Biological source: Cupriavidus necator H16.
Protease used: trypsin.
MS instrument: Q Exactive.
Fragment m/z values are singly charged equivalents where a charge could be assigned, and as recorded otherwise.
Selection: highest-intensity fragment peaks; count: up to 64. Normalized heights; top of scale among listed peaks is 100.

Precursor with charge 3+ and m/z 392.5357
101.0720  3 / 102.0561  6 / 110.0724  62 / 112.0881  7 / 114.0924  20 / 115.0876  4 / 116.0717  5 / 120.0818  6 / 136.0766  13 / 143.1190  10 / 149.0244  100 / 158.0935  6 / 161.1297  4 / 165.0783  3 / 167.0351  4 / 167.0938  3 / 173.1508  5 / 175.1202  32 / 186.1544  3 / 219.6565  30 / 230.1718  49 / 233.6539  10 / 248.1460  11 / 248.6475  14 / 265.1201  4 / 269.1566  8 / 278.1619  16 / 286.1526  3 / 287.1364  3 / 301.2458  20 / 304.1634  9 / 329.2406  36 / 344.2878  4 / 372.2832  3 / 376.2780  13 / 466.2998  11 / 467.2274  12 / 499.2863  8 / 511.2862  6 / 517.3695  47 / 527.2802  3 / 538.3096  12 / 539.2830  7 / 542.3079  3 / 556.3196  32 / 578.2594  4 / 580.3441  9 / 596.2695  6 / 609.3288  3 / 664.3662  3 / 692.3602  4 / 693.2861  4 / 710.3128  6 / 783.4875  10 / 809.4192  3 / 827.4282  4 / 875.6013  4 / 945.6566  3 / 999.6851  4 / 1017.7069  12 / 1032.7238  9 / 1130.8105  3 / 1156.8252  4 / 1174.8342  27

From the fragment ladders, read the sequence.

The neutral mass is 1174.585 Da for the 3+ precursor at m/z 392.5357.

y series from the C-terminal end, starting value H2O + H+ (19.018):
y1 175.1202: +156.1024 = R
y2 304.1634: +129.0432 = E
y3 467.2274: +163.0640 = Y
y4 596.2695: +129.0421 = E
y5 710.3128: +114.0433 = N
Taking the last y ion from MH+ leaves 465.28 = a gap that fits H + V, after taking off the terminal +229.16 (order open)

b-ion ladder, read starting at the N-terminus, from a single proton (1.007):
b1 329.2406: +328.2333 = V with the terminal +229.16
b2 466.2998: +137.0592 = H
b3 580.3441: +114.0443 = N

This spectrum was matched to [+229.1629]-VHNEYER, which has a computed mass of 1174.593 Da.

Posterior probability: 90%
Matched peaks: imm. E at 102.0561, imm. H at 110.0724, imm. R-NH3 at 112.0881, imm. Y at 136.0766, y1-NH3 at 158.0935, y1 at 175.1202, whole tag at 230.1718, b2^2 at 233.6539, y2-H2O at 286.1526, y2-NH3 at 287.1364, a1 at 301.2458, y2 at 304.1634, b1 at 329.2406, b2 at 466.2998, y3 at 467.2274, y4-H2O at 578.2594, b3 at 580.3441, y4 at 596.2695, b4-NH3 at 692.3602, y5-NH3 at 693.2861, y5 at 710.3128